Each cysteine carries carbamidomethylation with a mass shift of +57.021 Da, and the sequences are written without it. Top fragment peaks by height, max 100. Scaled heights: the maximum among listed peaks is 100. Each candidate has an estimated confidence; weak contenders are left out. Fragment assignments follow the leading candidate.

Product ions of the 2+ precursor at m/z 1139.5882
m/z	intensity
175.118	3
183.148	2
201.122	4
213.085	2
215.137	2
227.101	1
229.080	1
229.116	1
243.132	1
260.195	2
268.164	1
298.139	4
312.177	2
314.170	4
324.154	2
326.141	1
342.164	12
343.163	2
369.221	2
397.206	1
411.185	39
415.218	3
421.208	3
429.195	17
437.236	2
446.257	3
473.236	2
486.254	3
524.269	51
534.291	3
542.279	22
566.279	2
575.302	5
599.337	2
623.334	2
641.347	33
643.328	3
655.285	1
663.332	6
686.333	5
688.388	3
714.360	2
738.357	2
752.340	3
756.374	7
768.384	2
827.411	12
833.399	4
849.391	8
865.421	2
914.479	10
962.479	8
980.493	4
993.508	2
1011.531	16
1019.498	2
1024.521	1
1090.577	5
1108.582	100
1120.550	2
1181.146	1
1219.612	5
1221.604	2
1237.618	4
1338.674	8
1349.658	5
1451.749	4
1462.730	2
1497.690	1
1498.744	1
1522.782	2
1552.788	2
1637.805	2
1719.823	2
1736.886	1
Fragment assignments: 260.195 is y2 +IK, 446.257 is y4 +GE, 575.302 is y5 +E, 688.388 is y6 +I, 914.479 is y8 +PE, 1011.531 is y9 +P, 1108.582 is y10 +P, 1237.618 is y11 +E, 1338.674 is y12 +T, 1451.749 is y13 +L, 1522.782 is y14 +A, 1637.805 is y15 +D, 1736.886 is y16 +V, 229.080 is b2 +[Acetyl]-AD, 342.164 is b3 +L, 429.195 is b4 +S, 542.279 is b5 +L, 641.347 is b6 +V, 756.374 is b7 +D, 827.411 is b8 +A, 993.508 is y9-H2O, 1090.577 is y10-H2O, 1219.612 is y11-H2O, 324.154 is b3-H2O, 411.185 is b4-H2O, 524.269 is b5-H2O, 623.334 is b6-H2O, 738.357 is b7-H2O, 314.170 is a3, 201.122 is internal-LS, 215.137 is internal-LT, 227.101 is internal-EP, 229.116 is internal-DL, 243.132 is internal-EI, 415.218 is internal-SLVD, 421.208 is internal-EPPP, 437.236 is internal-PPEI, 534.291 is internal-PPPEI, 566.279 is internal-PPEIE, 655.285 is internal-PEIEGE, 663.332 is internal-PPPEIE
Likeliest peptide: [Acetyl]-ADLSLVDALTEPPPEIEGEIK
Probability: 99%
Elemental formula: C101H164N22O37; Precursor mass error: -0.4 ppm; Share of listed intensity explained: 82%; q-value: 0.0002; Protein match: Microtubule-associated protein 4 (Map4, P27546); Location: 2-22; Precursor neutral mass: 2277.162 Da

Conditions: The sample originates from Mus musculus. Conditions of this sample: genotype: wild type. Proteins were proteolysed with trypsin. Instrument = Q Exactive Plus; fragmentation = HCD.